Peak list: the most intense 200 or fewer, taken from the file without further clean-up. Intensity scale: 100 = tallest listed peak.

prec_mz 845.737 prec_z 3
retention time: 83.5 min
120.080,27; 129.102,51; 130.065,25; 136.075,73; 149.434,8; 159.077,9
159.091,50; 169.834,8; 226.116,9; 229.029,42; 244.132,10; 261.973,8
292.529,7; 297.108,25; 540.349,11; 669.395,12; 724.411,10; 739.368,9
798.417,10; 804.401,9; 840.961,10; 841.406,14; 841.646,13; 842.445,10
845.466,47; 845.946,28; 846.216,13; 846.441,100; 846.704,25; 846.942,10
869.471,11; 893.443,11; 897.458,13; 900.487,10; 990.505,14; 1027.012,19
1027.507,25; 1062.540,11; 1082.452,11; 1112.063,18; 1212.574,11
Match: KVQALEEANNDLENKIQDWYD
How sure: fairly confident
Mods: none
Monoisotopic mass: 2534.1925 Da
Share of listed intensity explained: 28%
Bonds covered: 6 of 20
From protein: Keratin, type I cytoskeletal 9 (KRT9, P35527)
Organism: Homo sapiens
Assigned peaks: imm Y 136.075, imm W 159.091, y2 297.108, b5 540.349, b6 669.395, b8 869.471, b18 2+ 1027.012, b18 2+ 13C 1027.507, b11 1212.574

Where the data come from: Sample origin: Homo sapiens. The sample: material: frontal cortex; clinical group: Alzheimer's disease. Peptides were produced with Lys-N as the protease. These are HCD spectra acquired on Orbitrap Eclipse.